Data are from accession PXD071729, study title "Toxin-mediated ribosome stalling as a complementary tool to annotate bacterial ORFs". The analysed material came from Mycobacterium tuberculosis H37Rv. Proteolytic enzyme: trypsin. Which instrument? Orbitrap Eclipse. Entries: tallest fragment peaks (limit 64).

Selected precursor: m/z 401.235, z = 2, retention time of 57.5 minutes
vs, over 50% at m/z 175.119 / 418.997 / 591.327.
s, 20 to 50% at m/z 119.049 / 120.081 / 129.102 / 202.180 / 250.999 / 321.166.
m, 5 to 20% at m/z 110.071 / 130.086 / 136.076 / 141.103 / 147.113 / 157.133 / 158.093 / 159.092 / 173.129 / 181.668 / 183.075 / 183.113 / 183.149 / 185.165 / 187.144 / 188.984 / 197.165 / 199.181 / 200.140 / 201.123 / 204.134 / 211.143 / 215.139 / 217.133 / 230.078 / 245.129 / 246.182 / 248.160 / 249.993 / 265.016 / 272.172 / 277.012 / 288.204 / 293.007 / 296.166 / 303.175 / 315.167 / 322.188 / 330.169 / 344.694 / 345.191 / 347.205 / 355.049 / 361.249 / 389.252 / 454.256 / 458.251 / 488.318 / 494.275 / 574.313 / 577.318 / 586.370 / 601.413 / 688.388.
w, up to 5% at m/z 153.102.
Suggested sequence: LPPFATR, good, 95%
Molecular formula: C38H60N10O9
Theoretical neutral mass: 800.4545 Da
Share of listed intensity explained: 32%
Bond coverage: 5 of 6
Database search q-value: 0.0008
From protein: Probable conserved membrane protein (Rv0199, O53650)
Residues: 167-173
Species: Mycobacterium tuberculosis
Peak assignments:
175.12  y1
347.21  y3
494.28  y4
591.33  y5
296.17  y5²⁺
688.39  y6
344.69  y6²⁺
211.14  b2
158.09  y1-NH3
183.15  a2
120.08  F immonium